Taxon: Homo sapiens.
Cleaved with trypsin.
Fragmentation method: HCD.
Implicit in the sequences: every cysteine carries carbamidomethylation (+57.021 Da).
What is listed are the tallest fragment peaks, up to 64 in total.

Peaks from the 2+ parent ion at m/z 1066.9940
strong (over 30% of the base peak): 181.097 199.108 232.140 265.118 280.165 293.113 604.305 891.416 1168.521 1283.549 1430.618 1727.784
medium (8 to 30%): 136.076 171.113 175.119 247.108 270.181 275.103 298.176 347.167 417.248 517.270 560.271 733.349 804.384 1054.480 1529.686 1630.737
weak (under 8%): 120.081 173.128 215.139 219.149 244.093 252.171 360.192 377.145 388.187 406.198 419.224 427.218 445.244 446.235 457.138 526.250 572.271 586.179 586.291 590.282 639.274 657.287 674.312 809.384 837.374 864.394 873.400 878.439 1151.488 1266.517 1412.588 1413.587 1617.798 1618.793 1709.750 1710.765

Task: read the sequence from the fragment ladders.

Neutral precursor mass: 2131.973 Da, from m/z 1066.9940 at charge 2+.

y series, C-terminal end first, starting from the mass of water plus a proton (19.018):
y1 175.119: +156.101 = R
y2 232.140: +57.021 = G
y3 347.167: +115.027 = D
y4 446.235: +99.068 = V
y5 517.270: +71.035 = A
y7 733.349: +216.079 = a gap that could be D + T, or E + S
y8 804.384: +71.035 = A
y9 891.416: +87.032 = S
y10 1054.480: +163.064 = Y
y11 1168.521: +114.041 = N
y12 1283.549: +115.028 = D
y13 1430.618: +147.069 = F
y15 1630.737: +200.119 = a gap that could be L/I + S, or T + V
y16 1727.784: +97.047 = P
How far from the last y ion to MH+? 405.20 = a gap of unknown composition

In the b series, reading runs from the N-terminus and begins at a proton (1.007):
b2 293.113: +292.106 = a gap that could be E + Y
b3 406.198: +113.085 = L/I
b? 1529.686: +1123.488 = a gap of unknown composition

Between the cleavages of b 1529.686 and y 733.349, by the precursor mass: 129.05 = possibly E
Between the cleavages of b 1529.686 and y 517.270, by the precursor mass: 87.03 = S

Combined: <gap 292.106>LP<gap 200.119>FDNYSA<gap 129.05>SAVDGR. These steps give only the mass of each gap. I and L are not distinguished.

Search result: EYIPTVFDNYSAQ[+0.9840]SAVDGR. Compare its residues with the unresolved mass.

EY weighs 292.106, for the gap of 292.106.
TV weighs 200.116, for the gap of 200.119.
Q[+0.9840] weighs 129.043, for the gap of 129.05.
Calculated mass 2131.970 Da; observed 2131.973 Da.

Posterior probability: 0.99
Ion assignments: imm(F) 120.081, imm(Y) 136.076, internal AV 171.113, y1 175.119, internal PT-18 181.097, internal PT 199.108, y2 232.140, a2 265.118, b2-18 275.103, internal PTV-18 280.165, b2 293.113, internal PTV 298.176, y3 347.167, internal FDN 377.145, b3-18 388.187, b3 406.198, internal PTVF 445.244, y4 446.235, y5 517.270, internal PTVFD 560.271, b5-18 586.291, internal PTVFDN 674.312, y7 733.349, y8 804.384, y16(2+) 864.394, y9-18 873.400, y9 891.416, y10 1054.480, y11-17 1151.488, y11 1168.521, y12-17 1266.517, y12 1283.549, y13-17 1413.587, y13 1430.618, b13 1529.686, y15 1630.737, y16-17 1710.765, y16 1727.784